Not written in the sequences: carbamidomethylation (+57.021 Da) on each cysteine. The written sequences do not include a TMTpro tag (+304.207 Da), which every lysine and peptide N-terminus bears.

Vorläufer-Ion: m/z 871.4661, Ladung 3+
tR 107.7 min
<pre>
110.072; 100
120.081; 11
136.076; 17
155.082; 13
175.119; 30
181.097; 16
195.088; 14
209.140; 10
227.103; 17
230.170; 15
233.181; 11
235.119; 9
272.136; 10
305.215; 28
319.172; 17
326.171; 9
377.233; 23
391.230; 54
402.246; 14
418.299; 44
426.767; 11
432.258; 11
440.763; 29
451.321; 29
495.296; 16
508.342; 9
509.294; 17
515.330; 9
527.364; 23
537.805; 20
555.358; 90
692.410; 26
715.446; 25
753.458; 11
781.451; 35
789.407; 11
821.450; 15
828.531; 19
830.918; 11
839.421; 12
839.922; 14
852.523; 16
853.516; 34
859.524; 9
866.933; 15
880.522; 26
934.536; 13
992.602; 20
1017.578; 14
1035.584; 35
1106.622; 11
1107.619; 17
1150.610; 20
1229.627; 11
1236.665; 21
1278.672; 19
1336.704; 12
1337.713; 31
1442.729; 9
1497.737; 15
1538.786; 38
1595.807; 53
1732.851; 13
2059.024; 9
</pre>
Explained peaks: {"110.07": "Imm-H", "120.08": "Imm-F", "136.08": "Imm-Y", "155.08": "int GP", "175.12": "y1", "195.09": "int HG", "227.10": "int PE", "235.12": "int HP", "305.22": "tag ion", "319.17": "y3", "326.17": "int PEV", "391.23": "b4++", "418.30": "b1", "432.26": "y4", "440.76": "b5++", "509.29": "b6++", "527.36": "a2", "537.81": "b7++", "555.36": "b2", "692.41": "y6", "753.46": "a4", "781.45": "b4", "789.41": "b11++", "821.45": "y7", "830.92": "b12-H2O++", "839.92": "b12++", "852.52": "a5", "866.93": "y15++", "880.52": "b5", "934.54": "y8", "1017.58": "b6", "1035.58": "y9", "1150.61": "y10", "1278.67": "y11", "1538.79": "y13", "1595.81": "y14", "1732.85": "y15"}
Top candidate: LHPEVHGPYQDTLEFLLGSR, very high
Chemical formula: C113[13C]7H183N29[15N]2O34 | Mass error: +1.7 ppm | Bonds covered: 15 of 19 | From protein: FERM, ARHGEF and pleckstrin domain-containing protein 2 (FARP2, O94887) | Taxon: Homo sapiens | Measured neutral mass: 2611.376 Da | Order taken from the database: P3-E4, P8-Y9, F15-L16, G18-S19

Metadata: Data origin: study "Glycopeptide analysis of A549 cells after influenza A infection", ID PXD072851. Experimental condition: organism: Homo sapiens; influenza A virus; strain: A549; material: cells; fraction: F14. Protease for the digest: trypsin. How were the ions fragmented? By HCD.